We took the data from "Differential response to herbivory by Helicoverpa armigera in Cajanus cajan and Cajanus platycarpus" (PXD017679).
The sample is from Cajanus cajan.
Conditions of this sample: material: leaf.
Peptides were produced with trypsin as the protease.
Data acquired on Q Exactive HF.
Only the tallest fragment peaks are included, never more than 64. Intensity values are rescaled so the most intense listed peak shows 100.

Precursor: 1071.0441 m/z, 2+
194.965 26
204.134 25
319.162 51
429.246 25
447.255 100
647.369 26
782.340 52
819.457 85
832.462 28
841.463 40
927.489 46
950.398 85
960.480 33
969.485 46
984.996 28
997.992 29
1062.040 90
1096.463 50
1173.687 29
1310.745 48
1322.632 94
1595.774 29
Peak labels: 204.13 = y_2 +GK, 319.16 = y_3 +D, 447.26 = y_4 +K, 647.37 = y_6 +TV, 819.46 = y_8 +TA, 1173.69 = y_11 +QLI, 1310.75 = y_12 +H, 841.46 = y_16²⁺, 927.49 = y_18²⁺ +GD, 985.00 = y_19²⁺ +D, 1096.46 = b_11, 1322.63 = b_13 +LI, 1595.77 = b_16 +TAT, 969.49 = b_19²⁺ +VKD, 997.99 = b_20²⁺ +G, 429.25 = y_4-H2O, 832.46 = y_16-H2O²⁺, 950.40 = b_10-H2O, 960.48 = b_19-H2O²⁺, 1062.04 = parent-H2O²⁺
Likeliest peptide: TADGDEGGKHQLITATVKDGK
Est. probability: 0.99
Mods: none
Formula: C89H149N27O34
Intensity explained: 93%
Cleavages seen: 13 of 20
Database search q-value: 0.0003
Taxon: Cajanus cajan
Residues the ladder does not order: T1-A2, G4-D5, E6-K9, T14-A15